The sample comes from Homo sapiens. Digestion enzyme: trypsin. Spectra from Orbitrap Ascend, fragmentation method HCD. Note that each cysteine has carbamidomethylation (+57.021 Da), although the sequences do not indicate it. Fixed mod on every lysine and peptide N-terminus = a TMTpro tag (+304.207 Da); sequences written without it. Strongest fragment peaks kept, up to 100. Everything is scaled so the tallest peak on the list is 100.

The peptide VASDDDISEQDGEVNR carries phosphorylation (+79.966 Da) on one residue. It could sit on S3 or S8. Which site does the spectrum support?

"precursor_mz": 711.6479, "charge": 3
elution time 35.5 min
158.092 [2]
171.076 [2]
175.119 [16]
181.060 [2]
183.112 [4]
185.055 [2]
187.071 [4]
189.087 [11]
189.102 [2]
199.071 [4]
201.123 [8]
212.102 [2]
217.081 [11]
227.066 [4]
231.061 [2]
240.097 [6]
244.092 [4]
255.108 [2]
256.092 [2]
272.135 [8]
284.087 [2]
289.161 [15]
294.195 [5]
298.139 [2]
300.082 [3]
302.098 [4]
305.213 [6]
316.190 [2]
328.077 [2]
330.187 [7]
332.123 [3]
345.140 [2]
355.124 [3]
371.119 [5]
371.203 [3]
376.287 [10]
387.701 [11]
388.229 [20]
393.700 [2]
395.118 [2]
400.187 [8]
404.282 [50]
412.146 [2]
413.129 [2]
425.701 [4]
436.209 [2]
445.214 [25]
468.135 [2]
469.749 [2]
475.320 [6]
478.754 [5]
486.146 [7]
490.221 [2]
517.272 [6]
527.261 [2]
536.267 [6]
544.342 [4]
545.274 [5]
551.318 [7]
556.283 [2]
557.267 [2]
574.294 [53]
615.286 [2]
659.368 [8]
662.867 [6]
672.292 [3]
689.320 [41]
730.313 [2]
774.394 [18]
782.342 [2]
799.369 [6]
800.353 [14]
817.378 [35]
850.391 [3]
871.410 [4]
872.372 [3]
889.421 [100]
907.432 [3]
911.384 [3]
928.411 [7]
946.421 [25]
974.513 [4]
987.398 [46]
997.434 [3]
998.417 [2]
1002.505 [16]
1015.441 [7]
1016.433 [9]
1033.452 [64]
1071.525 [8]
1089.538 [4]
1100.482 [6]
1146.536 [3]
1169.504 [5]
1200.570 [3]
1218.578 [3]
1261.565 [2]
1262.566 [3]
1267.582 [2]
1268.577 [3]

On the basis of b6 at 987.398, y9 at 1033.452 and b7 at 1100.482, the site that fits is S3, not S8. Modified at S3: VAS[Phospho]DDDISEQDGEVNR.

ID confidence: almost certain
Interpreted peaks: 175.119: y1 | 289.161: y2 | 388.229: y3 | 517.272: y4 | 574.294: y5 | 689.320: y6 | 817.378: y7 | 946.421: y8 | 1033.452: y9 | 1146.536: y10 | 1261.565: y11 | 404.282: b1 | 475.320: b2 | 872.372: b5 | 987.398: b6 | 1100.482: b7 | 158.092: y1-NH3 | 272.135: y2-NH3 | 371.203: y3-NH3 | 556.283: y5-H2O | 557.267: y5-NH3 | 672.292: y6-NH3 | 799.369: y7-H2O | 800.353: y7-NH3 | 400.187: y7-H2O++ | 928.411: y8-H2O | 1015.441: y9-H2O | 1016.433: y9-NH3 | 544.342: b3-H3PO4 | 659.368: b4-H3PO4 | 774.394: b5-H3PO4 | 889.421: b6-H3PO4 | 1002.505: b7-H3PO4 | 1089.538: b8-H3PO4 | 1169.504: b8-H2O | 1218.578: b9-H3PO4 | 376.287: a1 | 183.112: internal IS-H2O | 187.071: internal GE | 189.087: internal SE-CO | 199.071: internal SE-H2O | 201.123: internal IS | 217.081: internal SE | 231.061: internal DD | 244.092: internal QD | 284.087: internal DGE-H2O | 302.098: internal DGE | 345.140: internal SEQ | 305.213: whole tag | 1262.566: y11 isotope